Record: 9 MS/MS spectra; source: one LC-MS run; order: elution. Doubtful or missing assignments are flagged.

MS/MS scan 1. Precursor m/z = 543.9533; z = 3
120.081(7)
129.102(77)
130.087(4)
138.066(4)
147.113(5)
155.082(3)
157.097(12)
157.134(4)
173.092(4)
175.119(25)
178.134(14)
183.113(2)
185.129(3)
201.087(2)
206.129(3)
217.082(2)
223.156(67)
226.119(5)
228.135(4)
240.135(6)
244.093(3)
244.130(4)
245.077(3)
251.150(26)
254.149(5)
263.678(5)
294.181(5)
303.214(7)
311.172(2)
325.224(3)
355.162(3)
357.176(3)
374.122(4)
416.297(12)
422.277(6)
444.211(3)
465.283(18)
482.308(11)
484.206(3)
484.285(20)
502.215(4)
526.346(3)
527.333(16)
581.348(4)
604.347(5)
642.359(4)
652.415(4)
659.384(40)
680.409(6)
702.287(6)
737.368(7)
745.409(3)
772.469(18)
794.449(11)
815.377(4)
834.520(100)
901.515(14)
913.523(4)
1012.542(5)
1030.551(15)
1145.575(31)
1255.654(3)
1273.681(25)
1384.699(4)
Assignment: [Carbamyl]-IAEKDEEIDQLKR
Match confidence: 0.90
Modifications: carbamylation on the N-terminus
Formula: C68H116N20O26
Order not shown by the fragments: D9-Q10
Fragment matches:
120.081(7) unassigned
129.102(77) a(1)+
130.087(4) unassigned
138.066(4) unassigned
147.113(5) unassigned
155.082(3) unassigned
157.097(12) b(1)+
157.134(4) unassigned
173.092(4) AE-CO internal
175.119(25) y(1)+
178.134(14) unassigned
183.113(2) unassigned
185.129(3) unassigned
201.087(2) AE internal
206.129(3) unassigned
217.082(2) DE-CO internal
223.156(67) unassigned
226.119(5) unassigned
228.135(4) b(2)+
240.135(6) unassigned
244.093(3) DQ internal
244.130(4) KD internal
245.077(3) DE internal
251.150(26) unassigned
254.149(5) unassigned
263.678(5) unassigned
294.181(5) unassigned
303.214(7) y(2)+
311.172(2) unassigned
325.224(3) unassigned
355.162(3) unassigned
357.176(3) b(3)+
374.122(4) DEE internal
416.297(12) y(3)+
422.277(6) unassigned
444.211(3) AEKD internal
465.283(18) unassigned
482.308(11) unassigned
484.206(3) unassigned
484.285(20) unassigned
502.215(4) EKDE internal
526.346(3) y(4)-H2O+
527.333(16) y(4)-NH3+
581.348(4) unassigned
604.347(5) unassigned
642.359(4) y(5)-NH3+
652.415(4) unassigned
659.384(40) y(5)+
680.409(6) unassigned
702.287(6) unassigned
737.368(7) unassigned
745.409(3) unassigned
772.469(18) y(6)+
794.449(11) unassigned
815.377(4) unassigned
834.520(100) unassigned
901.515(14) y(7)+
913.523(4) unassigned
1012.542(5) y(8)-H2O+
1030.551(15) y(8)+
1145.575(31) y(9)+
1255.654(3) y(10)-H2O+
1273.681(25) y(10)+
1384.699(4) y(11)-H2O+

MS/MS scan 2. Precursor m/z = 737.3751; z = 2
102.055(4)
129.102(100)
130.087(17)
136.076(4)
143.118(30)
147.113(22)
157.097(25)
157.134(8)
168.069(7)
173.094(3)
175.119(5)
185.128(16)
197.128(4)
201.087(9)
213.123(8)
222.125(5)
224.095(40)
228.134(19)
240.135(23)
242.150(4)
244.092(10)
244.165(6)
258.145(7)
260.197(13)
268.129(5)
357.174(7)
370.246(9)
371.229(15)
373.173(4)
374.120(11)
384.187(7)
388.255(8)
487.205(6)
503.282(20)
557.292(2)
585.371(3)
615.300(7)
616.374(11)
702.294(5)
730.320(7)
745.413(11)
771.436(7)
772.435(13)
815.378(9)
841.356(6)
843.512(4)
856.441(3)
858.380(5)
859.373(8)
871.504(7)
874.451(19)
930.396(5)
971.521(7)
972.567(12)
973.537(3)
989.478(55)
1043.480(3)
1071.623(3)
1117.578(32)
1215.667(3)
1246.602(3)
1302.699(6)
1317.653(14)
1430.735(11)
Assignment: [Carbamyl]-IAEKDEEIDQLK
Match confidence: 0.90
Modifications: carbamylation on the N-terminus
Formula: C62H104N16O25
Order not shown by the fragments: none
Fragment matches:
102.055(4) E immonium
129.102(100) a(1)+
130.087(17) y(1)-NH3+
136.076(4) unassigned
143.118(30) unassigned
147.113(22) y(1)+
157.097(25) b(1)+
157.134(8) unassigned
168.069(7) unassigned
173.094(3) AE-CO internal
175.119(5) unassigned
185.128(16) unassigned
197.128(4) unassigned
201.087(9) AE internal
213.123(8) unassigned
222.125(5) unassigned
224.095(40) unassigned
228.134(19) b(2)+
240.135(23) EK-H2O internal
242.150(4) QL internal
244.092(10) DQ internal
244.165(6) unassigned
258.145(7) EK internal
260.197(13) y(2)+
268.129(5) unassigned
357.174(7) b(3)+
370.246(9) y(3)-H2O+
371.229(15) y(3)-NH3+
373.173(4) EKD internal
374.120(11) DEE internal
384.187(7) unassigned
388.255(8) y(3)+
487.205(6) DEEI internal
503.282(20) y(4)+
557.292(2) unassigned
585.371(3) unassigned
615.300(7) y(10)-NH3++
616.374(11) unassigned
702.294(5) unassigned
730.320(7) unassigned
745.413(11) y(6)+
771.436(7) unassigned
772.435(13) unassigned
815.378(9) unassigned
841.356(6) b(7)-NH3+
843.512(4) unassigned
856.441(3) y(7)-H2O+
858.380(5) b(7)+
859.373(8) unassigned
871.504(7) unassigned
874.451(19) y(7)+
930.396(5) unassigned
971.521(7) unassigned
972.567(12) unassigned
973.537(3) unassigned
989.478(55) y(8)+
1043.480(3) unassigned
1071.623(3) unassigned
1117.578(32) y(9)+
1215.667(3) unassigned
1246.602(3) unassigned
1302.699(6) unassigned
1317.653(14) y(11)+
1430.735(11) unassigned

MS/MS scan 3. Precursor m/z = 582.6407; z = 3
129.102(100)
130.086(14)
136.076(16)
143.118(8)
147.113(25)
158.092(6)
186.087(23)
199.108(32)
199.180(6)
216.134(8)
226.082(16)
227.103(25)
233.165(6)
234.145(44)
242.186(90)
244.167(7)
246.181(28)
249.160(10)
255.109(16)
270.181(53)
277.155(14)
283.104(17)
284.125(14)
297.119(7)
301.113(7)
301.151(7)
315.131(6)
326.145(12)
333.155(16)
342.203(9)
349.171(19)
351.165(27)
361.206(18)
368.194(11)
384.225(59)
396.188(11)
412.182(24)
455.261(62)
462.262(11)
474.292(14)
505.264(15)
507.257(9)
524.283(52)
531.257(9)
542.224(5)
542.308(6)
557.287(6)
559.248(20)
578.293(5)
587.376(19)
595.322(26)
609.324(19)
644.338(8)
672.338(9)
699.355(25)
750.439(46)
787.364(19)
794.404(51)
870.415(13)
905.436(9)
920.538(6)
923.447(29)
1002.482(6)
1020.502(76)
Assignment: [Carbamyl]-ILNASAIPEGQFIDSK
Match confidence: 0.90
Modifications: carbamylation on the N-terminus
Formula: C77H124N20O26
Order not shown by the fragments: I1-L2, S5-I7, G10-Q11, F12-I13
Fragment matches:
129.102(100) a(1)+
130.086(14) y(1)-NH3+
136.076(16) unassigned
143.118(8) unassigned
147.113(25) y(1)+
158.092(6) NA-CO internal
186.087(23) NA internal
199.108(32) PE-CO internal
199.180(6) unassigned
216.134(8) y(2)-H2O+
226.082(16) unassigned
227.103(25) PE internal
233.165(6) unassigned
234.145(44) y(2)+
242.186(90) a(2)+
244.167(7) unassigned
246.181(28) unassigned
249.160(10) unassigned
255.109(16) unassigned
270.181(53) b(2)+
277.155(14) unassigned
283.104(17) unassigned
284.125(14) PEG internal
297.119(7) EGQ-H2O internal
301.113(7) unassigned
301.151(7) unassigned
315.131(6) EGQ internal
326.145(12) unassigned
333.155(16) GQF internal
342.203(9) unassigned
349.171(19) y(3)+
351.165(27) unassigned
361.206(18) unassigned
368.194(11) unassigned
384.225(59) b(3)+
396.188(11) unassigned
412.182(24) PEGQ internal
455.261(62) b(4)+
462.262(11) unassigned
474.292(14) unassigned
505.264(15) unassigned
507.257(9) unassigned
524.283(52) b(5)-H2O+
531.257(9) unassigned
542.224(5) unassigned
542.308(6) unassigned
557.287(6) unassigned
559.248(20) PEGQF internal
578.293(5) unassigned
587.376(19) unassigned
595.322(26) b(6)-H2O+
609.324(19) y(5)+
644.338(8) unassigned
672.338(9) PEGQFI internal
699.355(25) unassigned
750.439(46) unassigned
787.364(19) unassigned
794.404(51) y(7)+
870.415(13) unassigned
905.436(9) y(8)-H2O+
920.538(6) unassigned
923.447(29) y(8)+
1002.482(6) y(9)-H2O+
1020.502(76) y(9)+

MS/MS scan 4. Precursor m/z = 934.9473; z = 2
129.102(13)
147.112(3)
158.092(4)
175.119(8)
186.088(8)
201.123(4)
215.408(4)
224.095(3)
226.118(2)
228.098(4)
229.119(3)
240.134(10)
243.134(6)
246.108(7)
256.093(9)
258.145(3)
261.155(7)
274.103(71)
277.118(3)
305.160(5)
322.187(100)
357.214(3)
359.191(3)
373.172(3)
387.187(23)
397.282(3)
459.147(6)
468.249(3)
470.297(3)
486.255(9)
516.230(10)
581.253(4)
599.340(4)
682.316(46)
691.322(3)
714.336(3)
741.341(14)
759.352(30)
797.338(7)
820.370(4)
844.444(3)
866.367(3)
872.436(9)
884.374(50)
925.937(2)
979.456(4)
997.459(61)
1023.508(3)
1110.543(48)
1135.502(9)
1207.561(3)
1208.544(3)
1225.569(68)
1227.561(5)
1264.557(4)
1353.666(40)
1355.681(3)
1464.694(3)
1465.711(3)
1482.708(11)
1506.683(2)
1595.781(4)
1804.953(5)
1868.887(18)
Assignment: [Carbamidomethyl]-TDLEKDIISDTSGDFR
Match confidence: 0.75
Next best: none of these (0.25)
Fragment matches:
129.102(13) unassigned
147.112(3) unassigned
158.092(4) y(1)-NH3+
175.119(8) y(1)+
186.088(8) unassigned
201.123(4) IS internal
215.408(4) unassigned
224.095(3) unassigned
226.118(2) unassigned
228.098(4) unassigned
229.119(3) DL internal
240.134(10) EK-H2O internal
243.134(6) LE internal
246.108(7) a(2)+
256.093(9) b(2)-H2O+
258.145(3) EK internal
261.155(7) unassigned
274.103(71) b(2)+
277.118(3) unassigned
305.160(5) y(2)-NH3+
322.187(100) y(2)+
357.214(3) KDI internal
359.191(3) a(3)+
373.172(3) EKD internal
387.187(23) b(3)+
397.282(3) unassigned
459.147(6) unassigned
468.249(3) unassigned
470.297(3) KDII internal
486.255(9) DLEK internal
516.230(10) b(4)+
581.253(4) unassigned
599.340(4) unassigned
682.316(46) y(6)+
691.322(3) unassigned
714.336(3) unassigned
741.341(14) b(6)-H2O+
759.352(30) b(6)+
797.338(7) y(7)+
820.370(4) unassigned
844.444(3) a(7)+
866.367(3) y(8)-H2O+
872.436(9) b(7)+
884.374(50) y(8)+
925.937(2) prec-H2O++
979.456(4) y(9)-H2O+
997.459(61) y(9)+
1023.508(3) unassigned
1110.543(48) y(10)+
1135.502(9) unassigned
1207.561(3) y(11)-H2O+
1208.544(3) y(11)-NH3+
1225.569(68) y(11)+
1227.561(5) unassigned
1264.557(4) unassigned
1353.666(40) y(12)+
1355.681(3) unassigned
1464.694(3) y(13)-H2O+
1465.711(3) unassigned
1482.708(11) y(13)+
1506.683(2) unassigned
1595.781(4) y(14)+
1804.953(5) unassigned
1868.887(18) prec+

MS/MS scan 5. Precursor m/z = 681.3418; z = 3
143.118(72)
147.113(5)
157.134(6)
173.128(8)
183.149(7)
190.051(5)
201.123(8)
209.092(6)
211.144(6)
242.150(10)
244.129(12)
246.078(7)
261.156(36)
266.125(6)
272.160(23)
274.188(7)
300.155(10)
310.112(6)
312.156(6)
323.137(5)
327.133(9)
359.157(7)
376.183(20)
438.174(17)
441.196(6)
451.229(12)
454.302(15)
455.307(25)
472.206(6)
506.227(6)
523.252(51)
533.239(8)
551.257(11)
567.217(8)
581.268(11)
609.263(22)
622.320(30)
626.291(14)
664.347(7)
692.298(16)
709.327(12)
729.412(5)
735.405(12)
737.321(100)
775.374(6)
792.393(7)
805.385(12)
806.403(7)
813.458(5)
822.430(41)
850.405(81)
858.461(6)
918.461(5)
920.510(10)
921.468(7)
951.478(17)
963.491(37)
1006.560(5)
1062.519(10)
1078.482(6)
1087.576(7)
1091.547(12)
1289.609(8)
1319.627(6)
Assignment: [Carbamidomethyl]-LEGDHQLLQESLVFDNK
Match confidence: 0.70
Next best: none of these (0.30)
Fragment matches:
143.118(72) a(1)+
147.113(5) y(1)+
157.134(6) unassigned
173.128(8) SL-CO internal
183.149(7) unassigned
190.051(5) unassigned
201.123(8) SL internal
209.092(6) unassigned
211.144(6) unassigned
242.150(10) QL internal
244.129(12) y(2)-NH3+
246.078(7) unassigned
261.156(36) y(2)+
266.125(6) HQ internal
272.160(23) a(2)+
274.188(7) unassigned
300.155(10) b(2)+
310.112(6) GDH internal
312.156(6) unassigned
323.137(5) unassigned
327.133(9) unassigned
359.157(7) y(3)-NH3+
376.183(20) y(3)+
438.174(17) GDHQ internal
441.196(6) unassigned
451.229(12) unassigned
454.302(15) unassigned
455.307(25) unassigned
472.206(6) b(4)+
506.227(6) y(4)-NH3+
523.252(51) y(4)+
533.239(8) unassigned
551.257(11) unassigned
567.217(8) unassigned
581.268(11) a(5)+
609.263(22) b(5)+
622.320(30) y(5)+
626.291(14) unassigned
664.347(7) unassigned
692.298(16) unassigned
709.327(12) a(6)+
729.412(5) unassigned
735.405(12) y(6)+
737.321(100) b(6)+
775.374(6) unassigned
792.393(7) unassigned
805.385(12) unassigned
806.403(7) unassigned
813.458(5) unassigned
822.430(41) y(7)+
850.405(81) b(7)+
858.461(6) unassigned
918.461(5) unassigned
920.510(10) unassigned
921.468(7) unassigned
951.478(17) y(8)+
963.491(37) b(8)+
1006.560(5) unassigned
1062.519(10) y(9)-NH3+
1078.482(6) unassigned
1087.576(7) unassigned
1091.547(12) b(9)+
1289.609(8) b(11)-H2O+
1319.627(6) unassigned

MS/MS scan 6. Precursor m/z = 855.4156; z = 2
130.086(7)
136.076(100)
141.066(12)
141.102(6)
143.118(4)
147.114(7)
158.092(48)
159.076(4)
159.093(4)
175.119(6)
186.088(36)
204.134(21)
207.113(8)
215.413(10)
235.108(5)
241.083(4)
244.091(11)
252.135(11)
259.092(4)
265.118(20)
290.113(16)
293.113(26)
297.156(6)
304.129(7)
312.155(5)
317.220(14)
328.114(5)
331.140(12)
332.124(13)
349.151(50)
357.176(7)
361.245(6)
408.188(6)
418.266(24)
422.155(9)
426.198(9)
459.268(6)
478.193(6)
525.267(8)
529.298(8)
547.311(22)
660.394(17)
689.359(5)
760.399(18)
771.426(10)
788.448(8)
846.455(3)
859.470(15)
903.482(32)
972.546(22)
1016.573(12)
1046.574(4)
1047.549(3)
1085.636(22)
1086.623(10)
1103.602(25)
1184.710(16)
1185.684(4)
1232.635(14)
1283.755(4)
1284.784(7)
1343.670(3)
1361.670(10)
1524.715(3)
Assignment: NAYEESLDQLE[Carbamidomethyl]TLK
Match confidence: 0.30
Next best: NAYEESLDQLETLK[Carbamidomethyl] (0.20); none of these (0.50)
Fragment matches, taking the likeliest candidate:
130.086(7) y(1)-NH3+
136.076(100) Y immonium
141.066(12) unassigned
141.102(6) unassigned
143.118(4) unassigned
147.114(7) y(1)+
158.092(48) a(2)+
159.076(4) unassigned
159.093(4) unassigned
175.119(6) unassigned
186.088(36) b(2)+
204.134(21) unassigned
207.113(8) AY-CO internal
215.413(10) unassigned
235.108(5) AY internal
241.083(4) EE-H2O internal
244.091(11) DQ internal
252.135(11) unassigned
259.092(4) EE internal
265.118(20) YE-CO internal
290.113(16) unassigned
293.113(26) YE internal
297.156(6) unassigned
304.129(7) unassigned
312.155(5) unassigned
317.220(14) unassigned
328.114(5) unassigned
331.140(12) b(3)-H2O+
332.124(13) b(3)-NH3+
349.151(50) b(3)+
357.176(7) LDQ internal
361.245(6) y(3)+
408.188(6) unassigned
418.266(24) unassigned
422.155(9) YEE internal
426.198(9) unassigned
459.268(6) unassigned
478.193(6) b(4)+
525.267(8) unassigned
529.298(8) y(4)-H2O+
547.311(22) y(4)+
660.394(17) y(5)+
689.359(5) unassigned
760.399(18) unassigned
771.426(10) y(6)-NH3+
788.448(8) y(6)+
846.455(3) unassigned
859.470(15) unassigned
903.482(32) y(7)+
972.546(22) unassigned
1016.573(12) y(8)+
1046.574(4) unassigned
1047.549(3) unassigned
1085.636(22) unassigned
1086.623(10) unassigned
1103.602(25) y(9)+
1184.710(16) unassigned
1185.684(4) unassigned
1232.635(14) y(10)+
1283.755(4) unassigned
1284.784(7) unassigned
1343.670(3) y(11)-H2O+
1361.670(10) y(11)+
1524.715(3) unassigned

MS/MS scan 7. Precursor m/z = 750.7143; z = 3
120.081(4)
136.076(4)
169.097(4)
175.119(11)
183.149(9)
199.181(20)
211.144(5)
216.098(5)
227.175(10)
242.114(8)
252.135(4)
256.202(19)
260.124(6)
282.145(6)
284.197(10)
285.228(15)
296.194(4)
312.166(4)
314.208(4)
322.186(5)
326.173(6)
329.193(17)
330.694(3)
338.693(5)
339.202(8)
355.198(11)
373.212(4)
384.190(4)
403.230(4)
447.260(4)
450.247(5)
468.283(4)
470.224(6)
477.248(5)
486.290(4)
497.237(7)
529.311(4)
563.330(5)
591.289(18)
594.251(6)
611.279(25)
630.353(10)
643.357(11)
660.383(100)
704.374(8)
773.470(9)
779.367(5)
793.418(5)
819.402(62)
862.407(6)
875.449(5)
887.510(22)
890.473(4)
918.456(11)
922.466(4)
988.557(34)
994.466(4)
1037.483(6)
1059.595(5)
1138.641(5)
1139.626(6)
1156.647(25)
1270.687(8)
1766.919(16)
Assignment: [Carbamidomethyl]-IIYSPTVGDPIDEYTTVPGR
Match confidence: 0.40
Next best: none of these (0.60)
Fragment matches:
120.081(4) unassigned
136.076(4) Y immonium
169.097(4) unassigned
175.119(11) y(1)+
183.149(9) unassigned
199.181(20) unassigned
211.144(5) unassigned
216.098(5) unassigned
227.175(10) unassigned
242.114(8) unassigned
252.135(4) unassigned
256.202(19) a(2)+
260.124(6) unassigned
282.145(6) unassigned
284.197(10) b(2)+
285.228(15) unassigned
296.194(4) unassigned
312.166(4) y(3)-NH3+
314.208(4) unassigned
322.186(5) unassigned
326.173(6) unassigned
329.193(17) y(3)+
330.694(3) unassigned
338.693(5) unassigned
339.202(8) unassigned
355.198(11) unassigned
373.212(4) unassigned
384.190(4) unassigned
403.230(4) unassigned
447.260(4) b(3)+
450.247(5) unassigned
468.283(4) unassigned
470.224(6) unassigned
477.248(5) unassigned
486.290(4) unassigned
497.237(7) unassigned
529.311(4) y(5)+
563.330(5) unassigned
591.289(18) unassigned
594.251(6) unassigned
611.279(25) unassigned
630.353(10) y(6)+
643.357(11) unassigned
660.383(100) unassigned
704.374(8) unassigned
773.470(9) unassigned
779.367(5) unassigned
793.418(5) y(7)+
819.402(62) unassigned
862.407(6) unassigned
875.449(5) unassigned
887.510(22) unassigned
890.473(4) unassigned
918.456(11) unassigned
922.466(4) y(8)+
988.557(34) unassigned
994.466(4) unassigned
1037.483(6) y(9)+
1059.595(5) unassigned
1138.641(5) unassigned
1139.626(6) unassigned
1156.647(25) unassigned
1270.687(8) unassigned
1766.919(16) unassigned

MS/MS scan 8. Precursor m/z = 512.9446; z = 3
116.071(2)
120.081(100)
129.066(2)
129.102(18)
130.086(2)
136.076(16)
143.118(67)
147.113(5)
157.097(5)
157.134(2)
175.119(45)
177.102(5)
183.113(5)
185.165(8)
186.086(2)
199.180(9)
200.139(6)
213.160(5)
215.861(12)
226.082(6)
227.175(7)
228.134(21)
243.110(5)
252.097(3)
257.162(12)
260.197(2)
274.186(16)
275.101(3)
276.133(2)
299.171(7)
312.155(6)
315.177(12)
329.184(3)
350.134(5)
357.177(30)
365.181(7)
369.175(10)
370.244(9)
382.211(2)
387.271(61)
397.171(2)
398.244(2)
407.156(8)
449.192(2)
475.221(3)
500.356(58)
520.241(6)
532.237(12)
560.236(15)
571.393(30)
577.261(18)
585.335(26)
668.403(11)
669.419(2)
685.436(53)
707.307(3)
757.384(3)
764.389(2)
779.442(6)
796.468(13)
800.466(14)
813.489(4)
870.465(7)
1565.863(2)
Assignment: [Carbamidomethyl]-LGEYGFQNAILVR
Match confidence: 0.60
Next best: [Carbamidomethyl]-LGEYGFQNALIVR (0.15); none of these (0.25)
Fragment matches, taking the likeliest candidate:
116.071(2) unassigned
120.081(100) F immonium
129.066(2) unassigned
129.102(18) unassigned
130.086(2) unassigned
136.076(16) Y immonium
143.118(67) a(1)+
147.113(5) unassigned
157.097(5) unassigned
157.134(2) unassigned
175.119(45) y(1)+
177.102(5) unassigned
183.113(5) unassigned
185.165(8) LV-CO internal
186.086(2) NA internal
199.180(9) IL-CO internal
200.139(6) a(2)+
213.160(5) LV internal
215.861(12) unassigned
226.082(6) unassigned
227.175(7) IL internal
228.134(21) b(2)+
243.110(5) QN internal
252.097(3) unassigned
257.162(12) y(2)-NH3+
260.197(2) unassigned
274.186(16) y(2)+
275.101(3) unassigned
276.133(2) FQ internal
299.171(7) NAI internal
312.155(6) unassigned
315.177(12) unassigned
329.184(3) a(3)+
350.134(5) GEY internal
357.177(30) b(3)+
365.181(7) unassigned
369.175(10) unassigned
370.244(9) y(3)-NH3+
382.211(2) unassigned
387.271(61) y(3)+
397.171(2) unassigned
398.244(2) unassigned
407.156(8) GEYG internal
449.192(2) unassigned
475.221(3) unassigned
500.356(58) y(4)+
520.241(6) b(4)+
532.237(12) unassigned
560.236(15) unassigned
571.393(30) y(5)+
577.261(18) b(5)+
585.335(26) unassigned
668.403(11) y(6)-NH3+
669.419(2) unassigned
685.436(53) y(6)+
707.307(3) unassigned
757.384(3) unassigned
764.389(2) unassigned
779.442(6) unassigned
796.468(13) y(7)-NH3+
800.466(14) unassigned
813.489(4) y(7)+
870.465(7) unassigned
1565.863(2) unassigned

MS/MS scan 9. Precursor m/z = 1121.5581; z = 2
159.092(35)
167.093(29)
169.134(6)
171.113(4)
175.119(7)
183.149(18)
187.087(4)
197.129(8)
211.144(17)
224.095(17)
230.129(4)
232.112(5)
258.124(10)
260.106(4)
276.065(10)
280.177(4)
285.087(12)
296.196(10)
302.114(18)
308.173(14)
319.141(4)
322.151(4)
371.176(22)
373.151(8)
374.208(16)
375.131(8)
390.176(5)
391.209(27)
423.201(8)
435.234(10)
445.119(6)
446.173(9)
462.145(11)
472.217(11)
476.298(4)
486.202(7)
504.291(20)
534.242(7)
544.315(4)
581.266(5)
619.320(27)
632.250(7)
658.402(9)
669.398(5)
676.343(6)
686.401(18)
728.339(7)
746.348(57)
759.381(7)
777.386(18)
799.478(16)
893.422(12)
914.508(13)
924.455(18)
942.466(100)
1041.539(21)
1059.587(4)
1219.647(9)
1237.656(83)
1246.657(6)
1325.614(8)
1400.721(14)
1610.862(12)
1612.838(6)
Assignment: VAWDC[Carbamidomethyl]PIYPVVPVH[Carbamidomethyl]LDGTF
Match confidence: 0.35
Next best: none of these (0.65)
Fragment matches:
159.092(35) W immonium
167.093(29) unassigned
169.134(6) PV-CO internal
171.113(4) b(2)+
175.119(7) unassigned
183.149(18) PI-CO internal
187.087(4) unassigned
197.129(8) PV internal
211.144(17) PI internal
224.095(17) unassigned
230.129(4) AW-CO internal
232.112(5) unassigned
258.124(10) AW internal
260.106(4) unassigned
276.065(10) DC[Carbamidomethyl] internal
280.177(4) H[Carbamidomethyl]L-CO internal
285.087(12) unassigned
296.196(10) PVV internal
302.114(18) WD internal
308.173(14) H[Carbamidomethyl]L internal
319.141(4) unassigned
322.151(4) unassigned
371.176(22) C[Carbamidomethyl]PI internal
373.151(8) AWD internal
374.208(16) PIY internal
375.131(8) unassigned
390.176(5) unassigned
391.209(27) PVH[Carbamidomethyl] internal
423.201(8) H[Carbamidomethyl]LD internal
435.234(10) unassigned
445.119(6) unassigned
446.173(9) unassigned
462.145(11) WDC[Carbamidomethyl] internal
472.217(11) b(4)+
476.298(4) unassigned
486.202(7) DC[Carbamidomethyl]PI internal
504.291(20) PVH[Carbamidomethyl]L internal
534.242(7) C[Carbamidomethyl]PIY internal
544.315(4) unassigned
581.266(5) unassigned
619.320(27) PVH[Carbamidomethyl]LD internal
632.250(7) b(5)+
658.402(9) unassigned
669.398(5) PIYPVV internal
676.343(6) PVH[Carbamidomethyl]LDG internal
686.401(18) PVVPVH[Carbamidomethyl] internal
728.339(7) y(6)-H2O+
746.348(57) y(6)+
759.381(7) unassigned
777.386(18) unassigned
799.478(16) unassigned
893.422(12) unassigned
914.508(13) unassigned
924.455(18) y(8)-H2O+
942.466(100) y(8)+
1041.539(21) y(9)+
1059.587(4) unassigned
1219.647(9) y(11)-H2O+
1237.656(83) y(11)+
1246.657(6) unassigned
1325.614(8) unassigned
1400.721(14) y(12)+
1610.862(12) y(14)+
1612.838(6) unassigned

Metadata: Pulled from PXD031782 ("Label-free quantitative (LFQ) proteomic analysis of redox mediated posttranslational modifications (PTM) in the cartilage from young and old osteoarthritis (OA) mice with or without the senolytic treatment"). The material is from Mus musculus. Sample conditions: strain: C57BL/6; material: knee joint cartilage; health: osteoarthritis (anterior cruciate ligament transection). The digesting enzyme was trypsin. Run on Q Exactive HF.